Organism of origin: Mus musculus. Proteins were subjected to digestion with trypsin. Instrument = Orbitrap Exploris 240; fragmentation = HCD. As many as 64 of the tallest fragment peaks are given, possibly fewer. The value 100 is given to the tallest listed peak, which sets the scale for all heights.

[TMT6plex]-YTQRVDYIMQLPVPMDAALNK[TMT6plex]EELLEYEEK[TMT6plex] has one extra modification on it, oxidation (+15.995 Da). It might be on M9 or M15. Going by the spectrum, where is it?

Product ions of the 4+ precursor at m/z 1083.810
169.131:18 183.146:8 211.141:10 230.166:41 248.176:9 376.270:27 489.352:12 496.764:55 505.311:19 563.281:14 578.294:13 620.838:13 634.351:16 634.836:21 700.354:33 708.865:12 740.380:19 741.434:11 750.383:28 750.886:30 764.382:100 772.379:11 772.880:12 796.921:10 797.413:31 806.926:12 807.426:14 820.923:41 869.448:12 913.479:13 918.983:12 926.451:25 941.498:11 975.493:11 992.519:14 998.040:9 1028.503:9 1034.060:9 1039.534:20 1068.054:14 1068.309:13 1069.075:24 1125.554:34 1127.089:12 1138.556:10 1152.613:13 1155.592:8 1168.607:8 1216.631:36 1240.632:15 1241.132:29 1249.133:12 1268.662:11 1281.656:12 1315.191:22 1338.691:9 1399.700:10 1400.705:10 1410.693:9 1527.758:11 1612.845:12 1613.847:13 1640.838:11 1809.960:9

Agreement with b9^2 at 700.354, b10^2 at 764.382 and b11^2 at 820.923 is found for M15 but not for M9. Site assignment: M15 ([TMT6plex]-YTQRVDYIMQLPVPM[Oxidation]DAALNK[TMT6plex]EELLEYEEK[TMT6plex]).

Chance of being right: 99%
Peak labels: internal-LP-CO (183.146); internal-LP (211.141); tag ion (230.166); y1 (376.270); b6^2 (496.764); y2 (505.311); b7^2 (578.294); y3 (634.351); b8^2 (634.836); b9^2 (700.354); b10^2 (764.382); y4 (797.413); b11^2 (820.923); b12^2 (869.448); b13^2 (918.983); y5 (926.451); y11^2 (941.498); b6-NH3 (975.493); b6 (992.519); y12^2 (998.040); y6 (1039.534); y14^2 (1069.075); b7-NH3 (1138.556); y7 (1152.613); b8 (1268.662); y8 (1281.656); b9 (1399.700); b9 M+1 (1400.705); y9 (1410.693); b10 (1527.758); a11 (1612.845); a11 M+1 (1613.847); b11 (1640.838)